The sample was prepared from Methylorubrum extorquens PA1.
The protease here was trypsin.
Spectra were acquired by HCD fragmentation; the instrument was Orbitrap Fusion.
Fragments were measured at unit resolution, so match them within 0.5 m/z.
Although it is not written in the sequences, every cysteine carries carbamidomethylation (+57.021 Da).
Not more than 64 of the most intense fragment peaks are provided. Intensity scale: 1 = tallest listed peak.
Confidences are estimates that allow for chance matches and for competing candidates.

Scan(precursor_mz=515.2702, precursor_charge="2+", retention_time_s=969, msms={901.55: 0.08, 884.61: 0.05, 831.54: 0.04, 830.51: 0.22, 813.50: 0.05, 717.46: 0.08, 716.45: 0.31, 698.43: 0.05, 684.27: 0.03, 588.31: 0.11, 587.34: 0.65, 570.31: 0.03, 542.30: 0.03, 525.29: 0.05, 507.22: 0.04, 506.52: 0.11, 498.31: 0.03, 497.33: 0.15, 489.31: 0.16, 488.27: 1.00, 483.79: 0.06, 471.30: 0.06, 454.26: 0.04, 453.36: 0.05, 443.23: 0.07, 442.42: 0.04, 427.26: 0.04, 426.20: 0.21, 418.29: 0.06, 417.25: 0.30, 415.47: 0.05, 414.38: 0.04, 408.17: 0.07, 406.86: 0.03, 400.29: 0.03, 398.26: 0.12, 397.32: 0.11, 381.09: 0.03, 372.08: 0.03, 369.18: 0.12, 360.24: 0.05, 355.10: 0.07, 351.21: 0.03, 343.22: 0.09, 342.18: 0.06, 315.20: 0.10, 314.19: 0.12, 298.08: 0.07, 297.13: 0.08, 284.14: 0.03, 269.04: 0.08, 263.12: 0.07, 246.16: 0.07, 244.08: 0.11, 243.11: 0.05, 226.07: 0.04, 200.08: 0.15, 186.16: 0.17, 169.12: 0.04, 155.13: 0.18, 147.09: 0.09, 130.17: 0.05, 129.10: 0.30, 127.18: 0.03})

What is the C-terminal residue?
Residue: lysine (K).

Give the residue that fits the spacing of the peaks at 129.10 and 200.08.
Delta = 70.98; match: alanine (A) (residue mass 71.04).

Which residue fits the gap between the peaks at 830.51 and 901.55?
Taking the difference yields 71.04, in agreement with alanine (A), residue mass 71.04.

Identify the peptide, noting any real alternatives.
{"GAANEVAGNVK": "99%"}

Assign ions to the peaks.
ion	m/z
b2	129.10
y1	147.09
b3	200.08
y2	246.16
b4-NH3	297.13
b4	314.19
y3-H2O	342.18
y3-NH3	343.22
y3	360.24
y4-NH3	400.29
y4	417.25
y4 iso1	418.29
b5-NH3	426.20
b5-NH3 iso1	427.26
b5	443.23
y5-NH3	471.30
y5	488.27
y5 iso1	489.31
parent-H2O^2	506.52
b6-NH3	525.29
b6	542.30
y6-NH3	570.31
y6	587.34
y6 iso1	588.31
y7-H2O	698.43
y7	716.45
y7 iso1	717.46
y8-NH3	813.50
y8	830.51
y8 iso1	831.54
y9	901.55

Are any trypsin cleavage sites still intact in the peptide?
No.

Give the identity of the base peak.
At m/z 488.27 the ion is y5, which denotes the last 5 residues (AGNVK), charge 1+.